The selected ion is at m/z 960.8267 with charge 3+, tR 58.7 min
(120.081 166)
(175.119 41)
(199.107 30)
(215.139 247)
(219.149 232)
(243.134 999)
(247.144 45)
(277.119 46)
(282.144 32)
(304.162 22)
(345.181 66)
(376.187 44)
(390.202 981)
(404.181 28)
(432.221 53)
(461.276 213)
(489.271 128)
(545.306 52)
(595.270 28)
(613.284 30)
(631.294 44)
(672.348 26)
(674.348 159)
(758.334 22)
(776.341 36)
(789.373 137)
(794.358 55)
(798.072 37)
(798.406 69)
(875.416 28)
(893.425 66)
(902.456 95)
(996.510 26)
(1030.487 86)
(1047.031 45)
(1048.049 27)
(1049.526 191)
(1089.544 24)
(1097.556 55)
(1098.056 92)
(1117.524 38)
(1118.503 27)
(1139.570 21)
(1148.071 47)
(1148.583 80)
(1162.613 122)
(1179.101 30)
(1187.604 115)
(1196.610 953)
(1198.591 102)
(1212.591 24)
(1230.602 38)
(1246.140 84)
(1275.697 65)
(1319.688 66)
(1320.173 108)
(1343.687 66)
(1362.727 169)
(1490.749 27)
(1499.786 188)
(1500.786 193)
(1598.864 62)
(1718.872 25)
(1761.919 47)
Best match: LEFVPTTTTEYVHSLLFLDEIQER
Confidence: 99%
Modifications: none; Chemical formula: C132H202N30O42; Share of listed intensity explained: 83%; Cleavages seen: 21 of 23; Precursor neutral mass: 2879.458 Da; Residues whose order the peaks leave open: L1-E2, T9-E10
Peak labels:
* 175.119 = y(1)
* 304.162 = y(2)
* 432.221 = y(3)
* 545.306 = y(4)
* 674.348 = y(5)
* 789.373 = y(6)
* 902.456 = y(7)
* 1049.526 = y(8)
* 1162.613 = y(9)
* 1275.697 = y(10)
* 1362.727 = y(11)
* 1499.786 = y(12)
* 1598.864 = y(13)
* 1761.919 = y(14)
* 996.510 = y(16)++
* 1047.031 = y(17)++
* 1097.556 = y(18)++
* 1148.071 = y(19)++
* 1196.610 = y(20)++
* 1246.140 = y(21)++
* 243.134 = b(2)
* 390.202 = b(3)
* 489.271 = b(4)
* 1718.872 = b(15)
* 1139.570 = y(19)-NH3++
* 1187.604 = y(20)-H2O++
* 215.139 = a(2)
* 461.276 = a(4)
* 199.107 = internal PT
* 219.149 = internal FV-CO
* 247.144 = internal FV
* 277.119 = internal EF
* 376.187 = internal EFV
* 631.294 = internal PTTTTE
* 120.081 = imm. F
* 1098.056 = y(18)++ M+1
* 1500.786 = y(12) M+1

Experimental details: Source organism: Homo sapiens. Enzyme used for proteolysis: trypsin. For these spectra the fragmentation method was HCD.